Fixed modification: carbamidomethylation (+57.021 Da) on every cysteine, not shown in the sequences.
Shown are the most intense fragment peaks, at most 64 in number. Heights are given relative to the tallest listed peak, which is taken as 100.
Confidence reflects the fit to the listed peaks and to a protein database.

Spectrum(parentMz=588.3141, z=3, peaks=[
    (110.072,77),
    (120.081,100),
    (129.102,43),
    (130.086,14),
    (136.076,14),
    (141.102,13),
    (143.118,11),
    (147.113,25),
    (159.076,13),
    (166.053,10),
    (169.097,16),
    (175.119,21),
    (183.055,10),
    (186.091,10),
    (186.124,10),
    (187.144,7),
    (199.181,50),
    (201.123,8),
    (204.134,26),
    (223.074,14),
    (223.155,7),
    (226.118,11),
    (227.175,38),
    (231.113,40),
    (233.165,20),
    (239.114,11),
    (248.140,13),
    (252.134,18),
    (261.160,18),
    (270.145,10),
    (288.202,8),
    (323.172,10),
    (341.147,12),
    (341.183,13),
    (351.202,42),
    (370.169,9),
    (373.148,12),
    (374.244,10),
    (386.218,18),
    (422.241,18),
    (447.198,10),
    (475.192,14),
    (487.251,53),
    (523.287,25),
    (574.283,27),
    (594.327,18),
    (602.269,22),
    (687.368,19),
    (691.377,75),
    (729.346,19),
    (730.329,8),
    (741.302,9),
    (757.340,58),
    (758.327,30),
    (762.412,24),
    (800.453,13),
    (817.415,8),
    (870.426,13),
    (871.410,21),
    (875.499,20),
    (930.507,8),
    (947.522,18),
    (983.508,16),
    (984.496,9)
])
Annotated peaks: {"110.072": "Imm-H", "120.081": "Imm-F", "129.102": "y1-H2O", "130.086": "y1-NH3", "141.102": "internal-AP-CO", "147.113": "y1", "169.097": "internal-AP", "186.124": "y2-H2O", "199.181": "internal-IL-CO", "204.134": "y2", "227.175": "internal-IL", "239.114": "internal-TH", "248.140": "a2", "252.134": "internal-PAT-H2O", "270.145": "internal-PAT", "341.183": "internal-APAT", "351.202": "y3", "373.148": "b3-NH3", "422.241": "y4", "523.287": "y5", "594.327": "y6", "691.377": "y7", "757.340": "b6-H2O", "758.327": "b6-NH3", "762.412": "y8", "870.426": "b7-H2O", "871.410": "b7-NH3", "875.499": "y9", "983.508": "b8-H2O", "984.496": "b8-NH3"}
Top hit: QFNFTHILAPATAFGK, probability 99%
Modifications: none; Chemical formula: C84H123N21O21; Mass error: +0.1 ppm; Measured neutral mass: 1761.920 Da; Order not shown by the fragments: Q1-I7

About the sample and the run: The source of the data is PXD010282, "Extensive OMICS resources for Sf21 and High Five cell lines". Species listed for the study: Spodoptera frugiperda and Trichoplusia ni. The sample: strain: Sf21; material: cells; extract: tryptic peptides, high pH reversed-phase prefractionated; method: MaxQuant Andromeda peak list, HCD FTMS. The proteins were cleaved with trypsin. Fragment peaks have been charge-reduced to 1+ wherever their charge could be determined.